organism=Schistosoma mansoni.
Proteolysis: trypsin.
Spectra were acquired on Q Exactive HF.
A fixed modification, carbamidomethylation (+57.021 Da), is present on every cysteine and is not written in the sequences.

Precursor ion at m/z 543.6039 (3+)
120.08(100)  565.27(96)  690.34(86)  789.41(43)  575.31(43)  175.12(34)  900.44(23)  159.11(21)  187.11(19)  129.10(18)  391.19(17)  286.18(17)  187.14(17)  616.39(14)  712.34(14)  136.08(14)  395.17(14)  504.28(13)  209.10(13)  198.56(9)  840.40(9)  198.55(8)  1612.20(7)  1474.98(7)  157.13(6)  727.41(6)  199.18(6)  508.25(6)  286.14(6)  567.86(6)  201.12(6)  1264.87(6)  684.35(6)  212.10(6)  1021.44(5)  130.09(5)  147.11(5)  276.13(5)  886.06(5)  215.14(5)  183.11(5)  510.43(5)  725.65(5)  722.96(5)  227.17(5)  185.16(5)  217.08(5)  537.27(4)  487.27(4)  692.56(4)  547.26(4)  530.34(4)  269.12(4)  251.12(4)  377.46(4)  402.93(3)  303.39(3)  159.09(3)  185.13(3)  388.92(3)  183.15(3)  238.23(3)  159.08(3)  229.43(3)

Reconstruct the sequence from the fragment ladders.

Converting the precursor at m/z 543.6039 (3+) to neutral mass gives 1627.790 Da.

y ladder from the C-terminus, baseline water + proton = 19.018:
y1 175.12: +156.10 = R
y3 391.19: +216.07 = a gap (could be D + T, or E + S, in either order)
y4 504.28: +113.09 = L/I
y5 575.31: +71.03 = A
y6 690.34: +115.03 = D
y7 789.41: +99.07 = V
MH+ exceeds the last y ion by 839.39, corresponding to a gap (residues unknown)

The b series is read from the N-terminus and starts from a proton (1.007):
b2 209.10: +208.09 = a gap (could be A + H, in either order)
b 395.17: +186.07 = a gap (could be W, or A + D, or E + G, in either order)
b 508.25: +113.08 = L/I
b 565.27: +57.02 = G
b 712.34: +147.07 = F
b 840.40: +128.06 = Q

Putting the steps together: [208.09 Da][186.07 Da]LGFQVDAL[216.07 Da]R. This is not a full sequence. Any L could be I.

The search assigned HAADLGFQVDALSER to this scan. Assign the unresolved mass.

HA accounts for the 208.09 gap (calc. 208.096).
AD accounts for the 186.07 gap (calc. 186.064).
SE accounts for the 216.07 gap (calc. 216.075).
Its calculated mass is 1627.795 Da, and the precursor gives 1627.790.

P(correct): 99%
Matched peaks: y1 at 175.12, y3 at 391.19, y4 at 504.28, y5 at 575.31, y6 at 690.34, y7 at 789.41, b2 at 209.10, b4 at 395.17, b5 at 508.25, b6 at 565.27, b7 at 712.34, b8 at 840.40, y8-NH3 at 900.44, b6-H2O at 547.26, a6 at 537.27, a7 at 684.35, AL-CO internal at 157.13, LS-H2O internal at 183.11, AL internal at 185.13, LS internal at 201.12, SE internal at 217.08, FQ internal at 276.13, DLG internal at 286.14, imm(F) at 120.08